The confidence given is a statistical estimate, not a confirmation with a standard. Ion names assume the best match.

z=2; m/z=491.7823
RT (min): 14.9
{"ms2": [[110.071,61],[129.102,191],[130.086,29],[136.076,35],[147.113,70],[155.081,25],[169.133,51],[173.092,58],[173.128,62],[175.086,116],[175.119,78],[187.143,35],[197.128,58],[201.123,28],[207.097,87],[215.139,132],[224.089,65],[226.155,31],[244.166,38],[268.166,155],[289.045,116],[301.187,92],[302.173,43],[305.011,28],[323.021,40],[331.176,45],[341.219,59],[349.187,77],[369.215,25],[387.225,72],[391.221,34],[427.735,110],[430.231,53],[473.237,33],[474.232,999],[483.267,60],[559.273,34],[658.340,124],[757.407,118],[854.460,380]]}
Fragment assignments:
129.102,y1-H2O
130.086,y1-NH3
147.113,y1
226.155,b2
244.166,y2
268.166,b5-H2O++
301.187,y3
427.735,y8++
430.231,y4
483.267,parent-NH3++
559.273,y5
658.340,y6
757.407,y7
854.460,y8
Match: KPVVEEGPK, probability 0.99
Residues the ladder does not order: none

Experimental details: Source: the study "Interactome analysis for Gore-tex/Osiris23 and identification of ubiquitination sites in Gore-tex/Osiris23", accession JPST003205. Organism of origin: Drosophila melanogaster. Sample conditions: strain: Schneider 2 (S2) cells; material: cultured cells; medium: Sf-900II serum-free medium. Protease used: trypsin.